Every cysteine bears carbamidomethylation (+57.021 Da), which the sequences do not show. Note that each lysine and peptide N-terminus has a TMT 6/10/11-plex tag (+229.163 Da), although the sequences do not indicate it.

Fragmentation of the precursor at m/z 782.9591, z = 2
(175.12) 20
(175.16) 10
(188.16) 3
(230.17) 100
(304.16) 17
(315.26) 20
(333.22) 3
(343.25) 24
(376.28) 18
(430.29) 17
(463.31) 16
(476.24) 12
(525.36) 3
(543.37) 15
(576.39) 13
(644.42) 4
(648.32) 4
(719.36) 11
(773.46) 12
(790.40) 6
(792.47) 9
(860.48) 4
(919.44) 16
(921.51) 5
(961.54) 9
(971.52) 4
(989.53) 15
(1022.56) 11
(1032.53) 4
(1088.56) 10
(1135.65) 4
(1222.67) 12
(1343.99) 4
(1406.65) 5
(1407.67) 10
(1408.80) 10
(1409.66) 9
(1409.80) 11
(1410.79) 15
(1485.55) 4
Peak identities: 230.17: cleaved tag; 315.26: a1; 343.25: b1; 376.28: y1; 430.29: b2; 463.31: y2; 525.36: b3-H2O; 543.37: b3; 576.39: y3; 644.42: b4; 773.46: b5; 792.47: y5; 860.48: b6; 921.51: y6; 961.54: a7; 971.52: b7-H2O; 989.53: b7; 1022.56: y7; 1135.65: y8; 1222.67: y9
Possible identities:
* LSLTESEISK: 99%
Formula: C63[13C]8H123N13[15N]2O23 | Backbone bonds with an ion: 9 of 9 | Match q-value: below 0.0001 | Protein match: Core histone macro-H2A.2 isoform X1 (macroh2a2, A0AC58H129) | Precursor neutral mass: 1563.904 Da | Order taken from the database: none
Probably mixed in: MDATAAELVEER, 2+, precursor 782.39. Ions: 175.12: y1; 304.16: y2; 476.24: b2; 648.32: b4; 719.36: b5; 790.40: b6; 919.44: b7; 1032.53: b8; 1088.56: y10

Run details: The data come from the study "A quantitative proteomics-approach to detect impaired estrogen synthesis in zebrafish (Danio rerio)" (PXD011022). The sample was taken from Danio rerio. Sample details: material: testis; time: 21 days exposure. The protease here was trypsin. Analysis was carried out on Q Exactive.